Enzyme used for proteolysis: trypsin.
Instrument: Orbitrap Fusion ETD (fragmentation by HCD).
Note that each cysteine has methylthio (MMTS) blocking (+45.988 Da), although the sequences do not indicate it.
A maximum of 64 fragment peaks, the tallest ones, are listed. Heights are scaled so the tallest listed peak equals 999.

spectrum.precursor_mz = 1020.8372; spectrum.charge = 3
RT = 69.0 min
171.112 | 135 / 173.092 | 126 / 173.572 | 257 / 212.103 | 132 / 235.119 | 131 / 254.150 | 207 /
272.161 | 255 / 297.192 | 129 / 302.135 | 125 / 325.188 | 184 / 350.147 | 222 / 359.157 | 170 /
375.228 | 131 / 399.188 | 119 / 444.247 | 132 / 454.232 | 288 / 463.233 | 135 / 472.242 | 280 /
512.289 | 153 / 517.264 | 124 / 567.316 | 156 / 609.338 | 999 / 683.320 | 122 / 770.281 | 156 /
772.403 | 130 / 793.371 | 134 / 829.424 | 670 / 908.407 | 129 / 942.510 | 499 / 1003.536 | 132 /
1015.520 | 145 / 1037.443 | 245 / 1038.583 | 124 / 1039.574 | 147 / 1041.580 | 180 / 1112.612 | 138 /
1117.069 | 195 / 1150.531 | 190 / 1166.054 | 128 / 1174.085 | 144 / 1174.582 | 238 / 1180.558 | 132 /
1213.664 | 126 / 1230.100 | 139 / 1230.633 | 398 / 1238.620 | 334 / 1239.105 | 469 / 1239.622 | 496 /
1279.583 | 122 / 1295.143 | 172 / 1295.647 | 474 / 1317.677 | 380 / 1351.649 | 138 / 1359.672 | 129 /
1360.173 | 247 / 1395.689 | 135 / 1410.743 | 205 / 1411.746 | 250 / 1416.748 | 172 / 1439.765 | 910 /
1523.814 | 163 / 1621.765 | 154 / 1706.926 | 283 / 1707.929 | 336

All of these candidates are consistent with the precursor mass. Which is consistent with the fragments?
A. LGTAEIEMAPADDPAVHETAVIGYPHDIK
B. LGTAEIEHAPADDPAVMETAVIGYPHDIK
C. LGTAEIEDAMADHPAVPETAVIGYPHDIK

Answer C: LGTAEIEDAMADHPAVPETAVIGYPHDIK. The number of matched b and y ions is 15 for A, 15 for B and 19 for C.

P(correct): 0.99
Ion assignments:
ion	m/z
b2	171.112
internal TA	173.092
internal HP	235.119
b3-H2O	254.150
b3	272.161
internal TAE	302.135
b4-H2O	325.188
internal DHP	350.147
internal GTAE	359.157
y3	375.228
internal PETA	399.188
a5	444.247
b5-H2O	454.232
internal PHDI	463.233
b5	472.242
y4	512.289
b6-H2O	567.316
y5	609.338
y6	772.403
y7	829.424
y8	942.510
y19^2	1015.520
y9	1041.580
y10	1112.612
y22^2	1174.085
y22^2+i	1174.582
y11	1213.664
y23-NH3^2	1230.100
y23^2	1238.620
y24^2	1295.143
y24^2+i	1295.647
y25^2	1359.672
y25^2+i	1360.173
y13	1439.765
b16	1621.765
y16	1706.926
y16+i	1707.929